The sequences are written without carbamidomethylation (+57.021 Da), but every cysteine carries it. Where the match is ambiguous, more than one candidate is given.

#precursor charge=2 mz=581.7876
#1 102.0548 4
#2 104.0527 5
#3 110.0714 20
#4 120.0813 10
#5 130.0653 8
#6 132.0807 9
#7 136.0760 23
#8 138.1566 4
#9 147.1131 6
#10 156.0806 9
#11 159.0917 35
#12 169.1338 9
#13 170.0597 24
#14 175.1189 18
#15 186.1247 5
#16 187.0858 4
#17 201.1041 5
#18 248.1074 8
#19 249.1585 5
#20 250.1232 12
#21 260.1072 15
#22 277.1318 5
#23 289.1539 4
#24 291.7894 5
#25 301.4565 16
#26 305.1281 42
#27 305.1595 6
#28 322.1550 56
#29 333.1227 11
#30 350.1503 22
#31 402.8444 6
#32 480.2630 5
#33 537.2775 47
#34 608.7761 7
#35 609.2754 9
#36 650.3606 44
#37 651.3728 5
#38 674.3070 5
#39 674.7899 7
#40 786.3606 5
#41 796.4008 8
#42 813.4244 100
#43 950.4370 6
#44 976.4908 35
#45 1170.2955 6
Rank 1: WYYIGSAFR [very high, 99%]
PTMs: none; Formula: C58H75N13O13; Precursor error: -0.1 ppm; Matched intensity: 58%; Cleavages seen: 5 of 8; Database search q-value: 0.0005; Order not shown by the fragments: G5-F8
Fragment assignments:
y1 175.1189
y5 537.2775
y6 650.3606
y7 813.4244
y8 976.4908
b2 350.1503
y2-NH3 305.1595
y7-NH3 796.4008
a2 322.1550
imm F 120.0813
imm Y 136.0760
imm W 159.0917

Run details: Taxonomy: Sus scrofa domesticus. For digestion, trypsin was used. The instrument was Q Exactive HF, and the fragmentation method was HCD.